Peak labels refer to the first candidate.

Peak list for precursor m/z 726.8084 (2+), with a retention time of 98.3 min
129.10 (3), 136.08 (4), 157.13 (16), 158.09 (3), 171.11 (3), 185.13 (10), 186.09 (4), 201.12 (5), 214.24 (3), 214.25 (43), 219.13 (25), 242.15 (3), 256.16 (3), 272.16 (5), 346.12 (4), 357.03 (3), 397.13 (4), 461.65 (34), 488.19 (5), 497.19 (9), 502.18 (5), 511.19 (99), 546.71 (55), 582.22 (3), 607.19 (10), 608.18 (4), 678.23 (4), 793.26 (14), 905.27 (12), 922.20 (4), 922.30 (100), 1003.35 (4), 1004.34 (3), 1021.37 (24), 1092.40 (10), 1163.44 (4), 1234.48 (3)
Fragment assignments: y2 +LS (219.13); b2 +NA (186.09); b3 +C[Carbamidomethyl] (346.12); b5 +NM[Oxidation] (607.19); b6 +A (678.23); b7 +D (793.26); b8 +E (922.30); b9 +V (1021.37); b10 +A (1092.40); b11 +A (1163.44); b12 +A (1234.48); y2-18 (201.12); y3-18 (272.16); b8-17 (905.27); b9-18 (1003.35); b9-17 (1004.34); a2 (158.09); internal AL-28 (157.13); internal VA (171.11); internal AL (185.13); internal VAA (242.15); internal AAL (256.16)
Proposed peptides:
  NAC[Carbamidomethyl]NM[Oxidation]ADEVAAALS [99%]
Modified residues: carbamidomethylation on C3 and oxidation on M5; Precursor mass error: +0.1 ppm; Matched intensity: 49%; Bonds covered: 10 of 13; Protein match: Elongation factor Ts (tsf, B9L8B2); Residues: 294-307; Stretches of unproven order: N1-A2, N4-M5, L13-S14

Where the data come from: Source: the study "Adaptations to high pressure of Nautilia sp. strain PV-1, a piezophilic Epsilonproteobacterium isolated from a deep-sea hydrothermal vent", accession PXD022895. The biological material was derived from Nautilia sp. PV-1. The study examines how hydrostatic pressure affects protein expression in a piezophilic, thermophilic, chemolithoautotrophic deep-sea vent bacterium. Cells were grown in a high-pressure continuous culture at high pressure (20 MPa) and low pressure, and in low-pressure batch culture, and compared by label-free spectral-counting proteomics with two biological and two technical replicates. Experimental condition: strain: PV-1; material: cells; genome: NZ_CP026530. Digestion enzyme: trypsin. Acquisition instrument: Q Exactive HF.